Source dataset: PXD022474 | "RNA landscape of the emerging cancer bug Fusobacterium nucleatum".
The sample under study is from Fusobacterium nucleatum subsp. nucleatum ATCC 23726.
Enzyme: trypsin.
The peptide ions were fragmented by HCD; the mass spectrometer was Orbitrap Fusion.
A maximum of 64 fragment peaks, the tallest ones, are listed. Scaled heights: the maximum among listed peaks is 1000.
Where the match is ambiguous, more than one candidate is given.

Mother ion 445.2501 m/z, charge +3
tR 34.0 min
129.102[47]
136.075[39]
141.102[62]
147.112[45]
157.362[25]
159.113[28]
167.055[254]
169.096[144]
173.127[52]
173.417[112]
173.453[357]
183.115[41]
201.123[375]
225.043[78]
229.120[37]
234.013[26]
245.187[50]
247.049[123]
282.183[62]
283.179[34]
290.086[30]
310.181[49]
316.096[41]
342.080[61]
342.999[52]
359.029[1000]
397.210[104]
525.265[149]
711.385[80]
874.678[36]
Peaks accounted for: y1 +K (147.112), y2 +Y (310.181), y5 +GAS (525.265), b2 +DL (229.120), b4 +PA (397.210), y1-H2O (129.102), a2 (201.123), internal LPA (282.183), Y immonium (136.075)
Ranking:
* DLPAILSVGASYK (prob. 90%)
Mods: none; Chemical formula: C61H100N14O19; Calculated mass: 1332.7289 Da; Precursor mass error: -0.3 ppm; Explained intensity: 25%; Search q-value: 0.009; Source protein: Outer membrane protein transport protein, Ompp1/FadL/TodX family (HMPREF0397_0080, D5RA45); Protein positions: 330-342; Species: Fusobacterium nucleatum; Precursor neutral mass: 1332.728 Da